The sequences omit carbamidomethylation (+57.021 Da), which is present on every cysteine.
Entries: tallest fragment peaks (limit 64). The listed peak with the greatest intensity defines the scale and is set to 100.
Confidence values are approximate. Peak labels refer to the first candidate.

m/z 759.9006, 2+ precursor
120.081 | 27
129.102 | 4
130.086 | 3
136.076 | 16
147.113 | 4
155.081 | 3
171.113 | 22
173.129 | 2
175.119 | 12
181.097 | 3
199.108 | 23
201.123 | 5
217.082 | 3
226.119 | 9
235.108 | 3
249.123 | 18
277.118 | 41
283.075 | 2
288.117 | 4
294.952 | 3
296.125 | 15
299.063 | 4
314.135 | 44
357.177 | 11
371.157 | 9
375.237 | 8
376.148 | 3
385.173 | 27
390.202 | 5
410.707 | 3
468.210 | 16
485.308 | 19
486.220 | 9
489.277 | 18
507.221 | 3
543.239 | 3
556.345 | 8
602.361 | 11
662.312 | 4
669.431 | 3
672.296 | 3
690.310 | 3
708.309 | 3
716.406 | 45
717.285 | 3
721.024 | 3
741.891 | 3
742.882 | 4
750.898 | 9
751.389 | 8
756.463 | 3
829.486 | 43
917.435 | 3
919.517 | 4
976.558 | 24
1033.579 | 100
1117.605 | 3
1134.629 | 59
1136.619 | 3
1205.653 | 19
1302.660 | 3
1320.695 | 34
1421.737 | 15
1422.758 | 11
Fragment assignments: 175.119 -> y1, 375.237 -> y3, 489.277 -> y4, 602.361 -> y5, 716.406 -> y6, 829.486 -> y7, 976.558 -> y8, 1033.579 -> y9, 1134.629 -> y10, 1205.653 -> y11, 1320.695 -> y12, 1421.737 -> y13, 199.108 -> b2, 314.135 -> b3, 385.173 -> b4, 486.220 -> b5, 543.239 -> b6, 690.310 -> b7, 917.435 -> b9, 1117.605 -> y10-17, 181.097 -> b2-18, 296.125 -> b3-18, 468.210 -> b5-18, 672.296 -> b7-18, 171.113 -> a2, 357.177 -> a4, 662.312 -> a7, 750.898 -> parent-18(2+), 751.389 -> parent-17(2+), 173.129 -> internal SL-28, 201.123 -> internal SL, 217.082 -> internal TD, 288.117 -> internal TDA, 120.081 -> immonium F
Possible peptides:
#1 PTDATGFININSLR (high)
Modifications: none
Molecular formula: C66H107N19O22
Calculated mass: 1517.7838 Da
Intensity explained: 76%
Bond coverage: 12 of 13
Species: Homo sapiens
Neutral mass: 1517.787 Da
Order not fixed by the main ion series: S12-L13

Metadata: Sample: Homo sapiens. Ion dissociation was performed by HCD.